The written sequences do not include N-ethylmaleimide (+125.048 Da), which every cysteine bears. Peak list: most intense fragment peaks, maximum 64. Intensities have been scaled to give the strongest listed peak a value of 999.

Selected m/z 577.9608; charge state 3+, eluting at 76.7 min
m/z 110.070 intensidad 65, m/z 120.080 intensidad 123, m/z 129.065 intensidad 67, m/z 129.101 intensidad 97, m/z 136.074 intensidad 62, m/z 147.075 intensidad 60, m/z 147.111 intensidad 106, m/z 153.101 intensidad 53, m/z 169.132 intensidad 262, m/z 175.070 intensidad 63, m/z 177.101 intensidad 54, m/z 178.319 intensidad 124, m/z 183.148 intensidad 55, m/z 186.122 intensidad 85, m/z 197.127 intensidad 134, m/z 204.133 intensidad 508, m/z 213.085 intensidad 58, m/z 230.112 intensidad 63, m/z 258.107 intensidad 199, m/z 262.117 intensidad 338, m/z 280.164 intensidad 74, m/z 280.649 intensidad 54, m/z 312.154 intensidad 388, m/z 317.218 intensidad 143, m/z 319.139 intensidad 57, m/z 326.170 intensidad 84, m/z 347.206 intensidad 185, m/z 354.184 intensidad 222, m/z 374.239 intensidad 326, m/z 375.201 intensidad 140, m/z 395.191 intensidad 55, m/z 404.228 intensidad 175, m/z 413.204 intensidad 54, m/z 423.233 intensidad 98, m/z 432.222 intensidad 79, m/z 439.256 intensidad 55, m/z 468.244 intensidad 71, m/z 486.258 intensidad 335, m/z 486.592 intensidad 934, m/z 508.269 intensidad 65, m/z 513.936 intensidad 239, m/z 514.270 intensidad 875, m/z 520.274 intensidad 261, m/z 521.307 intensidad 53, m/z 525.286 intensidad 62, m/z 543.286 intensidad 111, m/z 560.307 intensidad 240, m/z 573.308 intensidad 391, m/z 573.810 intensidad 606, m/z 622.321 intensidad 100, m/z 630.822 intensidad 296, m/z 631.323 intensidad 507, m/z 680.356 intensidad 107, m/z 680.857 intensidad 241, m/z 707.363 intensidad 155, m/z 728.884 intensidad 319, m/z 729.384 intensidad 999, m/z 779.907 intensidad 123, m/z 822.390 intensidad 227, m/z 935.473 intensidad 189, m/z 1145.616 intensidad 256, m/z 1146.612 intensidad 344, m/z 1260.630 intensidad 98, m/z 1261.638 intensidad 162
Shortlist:
* SSTPVDPLLDFHTFR	99%
Modified residues: none | Theoretical neutral mass: 1730.8628 Da | Error: -1.3 ppm | Intensity explained: 32% | Protein match: Proteophosphoglycan 5 (FGENESH: predicted gene_5.494, A0A0K3CDU3) | Residues: 185-199 | Taxon: Rhodotorula toruloides | Observed mass: 1730.861 Da | Residues the ladder does not order: P7-L8, T13-R15
Ions assigned: 573.308 y9++, 312.154 internal PVD, 1146.612 y9 13C, 486.258 y12+++, 728.884 y12++, 630.822 y10++, 1145.616 y9, 822.390 y6, 354.184 y5++, 258.107 b3-H2O, 935.473 y7, 707.363 y5, 120.080 imm. F, 680.356 y11++, 423.233 y3, 1260.630 y10, 326.170 internal DPL, 468.244 y7++, 110.070 imm. H, 175.070 b2, 147.075 a2, 439.256 internal DPLL, 280.649 y4++, 413.204 internal TPVD

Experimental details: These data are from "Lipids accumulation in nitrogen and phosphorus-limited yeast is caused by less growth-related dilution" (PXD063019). Organisms in this study: Yarrowia lipolytica and Rhodotorula toruloides. The sample: strain: IFO0880; material: cells; method: label-free data-dependent acquisition, Orbitrap Fusion Lumos. The enzyme used for digestion was trypsin. Ion dissociation was performed by HCD.